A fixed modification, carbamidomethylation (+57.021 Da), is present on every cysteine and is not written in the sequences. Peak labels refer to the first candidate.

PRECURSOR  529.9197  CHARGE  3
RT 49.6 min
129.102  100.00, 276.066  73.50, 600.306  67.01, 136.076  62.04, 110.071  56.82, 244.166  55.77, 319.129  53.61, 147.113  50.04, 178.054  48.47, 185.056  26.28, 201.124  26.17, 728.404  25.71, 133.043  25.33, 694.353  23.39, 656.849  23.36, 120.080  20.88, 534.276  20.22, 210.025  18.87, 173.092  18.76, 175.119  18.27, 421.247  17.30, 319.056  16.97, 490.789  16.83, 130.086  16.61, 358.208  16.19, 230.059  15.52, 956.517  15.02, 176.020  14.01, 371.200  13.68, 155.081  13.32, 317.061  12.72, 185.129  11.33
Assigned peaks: y1+ = 147.11; y2+ = 244.17; y3+ = 358.21; y6+ = 728.40; y7++ = 421.25; y8+ = 956.52; y10++ = 600.31; y11++ = 656.85; b2+ = 276.07; y1-H2O+ = 129.10; y1-NH3+ = 130.09; y9-NH3++ = 534.28; a1+ = 133.04
Leading candidate: CDIDQDLNQKNPK, very high, 99%
Elemental formula: C64H106N20O25S; Precursor error: +0.9 ppm; Intensity explained: 51%; Backbone bonds with an ion: 8 of 12; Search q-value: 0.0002; Species: Arabidopsis thaliana; Residues the ladder does not order: C1-D2, D4-Q5, N8-K10

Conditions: Taxonomy: Arabidopsis thaliana. Digestion of the proteins employed trypsin. Measured on Q Exactive.